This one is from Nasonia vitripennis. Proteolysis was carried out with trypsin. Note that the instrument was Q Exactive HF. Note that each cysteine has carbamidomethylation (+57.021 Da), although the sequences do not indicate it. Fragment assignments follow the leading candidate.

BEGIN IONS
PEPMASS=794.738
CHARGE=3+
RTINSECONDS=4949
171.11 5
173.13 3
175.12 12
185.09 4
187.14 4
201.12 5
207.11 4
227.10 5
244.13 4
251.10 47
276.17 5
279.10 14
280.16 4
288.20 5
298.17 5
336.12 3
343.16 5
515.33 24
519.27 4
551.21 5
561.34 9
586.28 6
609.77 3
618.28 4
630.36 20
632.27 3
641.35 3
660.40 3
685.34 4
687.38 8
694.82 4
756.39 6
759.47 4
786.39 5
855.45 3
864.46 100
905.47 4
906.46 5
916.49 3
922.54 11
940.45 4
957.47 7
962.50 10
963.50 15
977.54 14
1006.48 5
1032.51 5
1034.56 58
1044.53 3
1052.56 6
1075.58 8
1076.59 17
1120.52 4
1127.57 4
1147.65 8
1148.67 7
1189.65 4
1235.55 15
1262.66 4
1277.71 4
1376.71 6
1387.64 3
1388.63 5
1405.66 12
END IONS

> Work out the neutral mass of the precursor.
The m/z less the proton mass (1.00728), all multiplied by 3, is 2381.192 Da.

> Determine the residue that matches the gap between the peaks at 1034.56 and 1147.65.
The peaks are 113.09 apart, matching leucine or isoleucine (L/I) with residue mass 113.08.

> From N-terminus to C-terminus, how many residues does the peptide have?
Residues: 21.

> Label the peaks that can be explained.
| m/z | ion |
|---|---|
| 175.12 | y1+ |
| 288.20 | y2+ |
| 515.33 | y4+ |
| 630.36 | y5+ |
| 864.46 | y7+ |
| 977.54 | y8+ |
| 1034.56 | y9+ |
| 1147.65 | y10+ |
| 1376.71 | y12+ |
| 1052.56 | y19++ |
| 756.39 | y20+++ |
| 279.10 | b2+ |
| 336.12 | b3+ |
| 551.21 | b5+ |
| 1006.48 | b9+ |
| 1120.52 | b10+ |
| 1235.55 | b11+ |
| 618.28 | b11++ |
| 1405.66 | b13+ |
| 632.27 | b6-H2O+ |
| 609.77 | b11-NH3++ |
| 1387.64 | b13-H2O+ |
| 1388.63 | b13-NH3+ |
| 694.82 | b13-NH3++ |
| 786.39 | b15-H2O++ |
| 251.10 | a2+ |
| 171.11 | internal-LG |
| 173.13 | internal-TV-CO |
| 201.12 | internal-TV |
| 244.13 | internal-DK |
| 343.16 | internal-LND |

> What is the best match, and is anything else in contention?
DYGNTVDKLNDLGIAYDNLIR (0.99)